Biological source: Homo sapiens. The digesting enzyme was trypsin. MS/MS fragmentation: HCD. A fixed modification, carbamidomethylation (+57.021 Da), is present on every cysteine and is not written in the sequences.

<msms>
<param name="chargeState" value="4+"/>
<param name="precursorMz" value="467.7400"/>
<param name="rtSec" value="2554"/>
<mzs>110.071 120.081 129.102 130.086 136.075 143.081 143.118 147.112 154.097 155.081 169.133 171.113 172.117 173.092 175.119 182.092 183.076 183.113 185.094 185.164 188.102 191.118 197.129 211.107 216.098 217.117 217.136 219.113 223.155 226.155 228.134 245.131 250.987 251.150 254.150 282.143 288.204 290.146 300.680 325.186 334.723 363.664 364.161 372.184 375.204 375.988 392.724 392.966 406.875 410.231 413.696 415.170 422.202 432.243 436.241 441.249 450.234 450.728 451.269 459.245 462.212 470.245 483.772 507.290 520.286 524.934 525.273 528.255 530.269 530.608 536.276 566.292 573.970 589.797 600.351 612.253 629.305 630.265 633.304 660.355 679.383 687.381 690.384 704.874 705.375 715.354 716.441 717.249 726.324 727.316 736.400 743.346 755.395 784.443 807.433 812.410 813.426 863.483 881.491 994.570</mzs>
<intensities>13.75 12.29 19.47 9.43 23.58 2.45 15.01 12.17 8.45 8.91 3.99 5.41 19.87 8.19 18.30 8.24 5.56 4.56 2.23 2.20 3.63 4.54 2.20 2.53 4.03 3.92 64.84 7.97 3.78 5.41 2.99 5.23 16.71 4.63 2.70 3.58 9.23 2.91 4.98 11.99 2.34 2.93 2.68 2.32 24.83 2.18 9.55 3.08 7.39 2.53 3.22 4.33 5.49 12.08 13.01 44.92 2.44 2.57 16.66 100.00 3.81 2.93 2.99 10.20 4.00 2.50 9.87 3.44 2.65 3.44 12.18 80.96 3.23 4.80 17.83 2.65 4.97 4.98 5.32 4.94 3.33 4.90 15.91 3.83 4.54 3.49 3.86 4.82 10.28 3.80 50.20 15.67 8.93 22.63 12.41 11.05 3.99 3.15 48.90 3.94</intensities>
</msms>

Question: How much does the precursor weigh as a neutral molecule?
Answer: The calculation (m/z − 1.00728) × 4 returns 1866.931 Da.

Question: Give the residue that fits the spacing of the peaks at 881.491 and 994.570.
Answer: Here the gap is 113.079, a match for leucine or isoleucine (L/I) with its residue mass of 113.084.

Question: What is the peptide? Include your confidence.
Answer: MLNTNYHLPPSPKPMK
Reliability: very likely
Other possibilities: none found

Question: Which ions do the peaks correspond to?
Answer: immonium H at 110.07; y1-H2O at 129.10; y1-NH3 at 130.09; immonium Y at 136.08; y1 at 147.11; a2 at 217.14; b2 at 245.13; PPS internal at 282.14; y5^2+ at 300.68; y3 at 375.20; y7^2+ at 392.72; NYH internal at 415.17; y11^3+ at 432.24; y8^2+ at 441.25; y12^3+ at 470.25; PPSPK internal at 507.29; NYHL internal at 528.26; y5 at 600.35; y6 at 687.38; y12^2+ at 704.87; y12^2+ iso1 at 705.38; y13^2+ at 755.40; y7 at 784.44; y14^2+ at 812.41; y8-H2O at 863.48; y8 at 881.49; y9 at 994.57

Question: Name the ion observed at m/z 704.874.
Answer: That's y12^2+ at m/z 704.874, in other words the last 12 residues (NYHLPPSPKPMK), charge 2+.

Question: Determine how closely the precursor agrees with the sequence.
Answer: m/z calculated: 467.7444. Resulting error: -9.4 ppm.